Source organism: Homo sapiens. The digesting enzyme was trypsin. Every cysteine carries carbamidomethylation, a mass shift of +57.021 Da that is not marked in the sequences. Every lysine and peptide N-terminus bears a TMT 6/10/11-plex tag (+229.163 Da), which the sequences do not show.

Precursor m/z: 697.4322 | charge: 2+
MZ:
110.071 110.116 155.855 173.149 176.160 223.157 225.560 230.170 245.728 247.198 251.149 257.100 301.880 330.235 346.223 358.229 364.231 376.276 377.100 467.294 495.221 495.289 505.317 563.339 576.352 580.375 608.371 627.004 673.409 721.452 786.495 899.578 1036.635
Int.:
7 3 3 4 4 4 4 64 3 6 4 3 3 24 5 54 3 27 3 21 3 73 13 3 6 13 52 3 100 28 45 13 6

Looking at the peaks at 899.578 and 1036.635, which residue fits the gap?
The residue matching the gap of 137.057 is histidine (H), residue mass 137.059.

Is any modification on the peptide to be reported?
None.

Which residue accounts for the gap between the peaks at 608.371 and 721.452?
The gap is 113.081, which matches leucine or isoleucine (L/I), residue mass 113.084.

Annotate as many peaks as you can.
y1 +K = 376.276, y2 +E = 505.317, y3 +A = 576.352, y4 +P = 673.409, y5 +L = 786.495, y6 +I = 899.578, y7 +H = 1036.635, b1 +Q = 358.229, b2 +H = 495.289, b3 +I = 608.371, b4 +L = 721.452, a1 = 330.235, a2 = 467.294, a3 = 580.375, int. HI-CO = 223.157, int. HI = 251.149, int. HIL = 364.231, imm H = 110.071, tag ion = 230.170

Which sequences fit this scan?
QHILPAEK
Confidence: 0.99